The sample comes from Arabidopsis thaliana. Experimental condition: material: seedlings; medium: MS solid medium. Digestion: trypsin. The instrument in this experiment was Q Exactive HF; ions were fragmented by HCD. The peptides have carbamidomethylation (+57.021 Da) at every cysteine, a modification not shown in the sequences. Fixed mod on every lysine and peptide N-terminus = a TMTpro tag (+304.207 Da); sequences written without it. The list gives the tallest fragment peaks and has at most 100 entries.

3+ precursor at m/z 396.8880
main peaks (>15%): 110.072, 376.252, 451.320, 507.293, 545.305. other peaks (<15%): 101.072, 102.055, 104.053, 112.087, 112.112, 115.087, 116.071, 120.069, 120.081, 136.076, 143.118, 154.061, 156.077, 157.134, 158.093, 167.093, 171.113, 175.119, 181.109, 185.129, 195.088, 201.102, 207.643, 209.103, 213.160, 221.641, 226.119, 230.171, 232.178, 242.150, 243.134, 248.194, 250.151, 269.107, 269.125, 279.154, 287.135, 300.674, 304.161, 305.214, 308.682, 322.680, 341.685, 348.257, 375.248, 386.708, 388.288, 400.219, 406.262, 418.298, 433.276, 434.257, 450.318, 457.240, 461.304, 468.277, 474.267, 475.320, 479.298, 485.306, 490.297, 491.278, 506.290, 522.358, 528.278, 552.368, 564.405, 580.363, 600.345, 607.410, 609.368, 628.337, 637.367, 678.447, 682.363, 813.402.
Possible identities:
* AMHAGLER, probability 99%
Molecular formula: C44[13C]7H86N14[15N]2O14S | Calculated monoisotopic mass: 1187.6406 Da | Precursor error: +1.3 ppm | Backbone bonds with an ion: 7 of 7 | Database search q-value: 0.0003 | Neutral mass: 1187.642 Da | Residues the ladder does not order: none
Peak labels: 175.119 is y1, 304.161 is y2, 474.267 is y4, 545.305 is y5, 682.363 is y6, 341.685 is y6 2+, 813.402 is y7, 376.252 is b1, 507.293 is b2, 322.680 is b3 2+, 386.708 is b5 2+, 158.093 is y1-NH3, 287.135 is y2-NH3, 400.219 is y3-NH3, 457.240 is y4-NH3, 528.278 is y5-NH3, 348.257 is a1, 479.298 is a2, 143.118 is internal-GL-CO, 171.113 is internal-GL, 181.109 is internal-HA-CO, 209.103 is internal-HA, 242.150 is internal-AGL, 243.134 is internal-LE, 269.107 is internal-MH, 102.055 is immonium E, 104.053 is immonium M, 110.072 is immonium H, 112.087 is immonium R-NH3, 305.214 is intact tag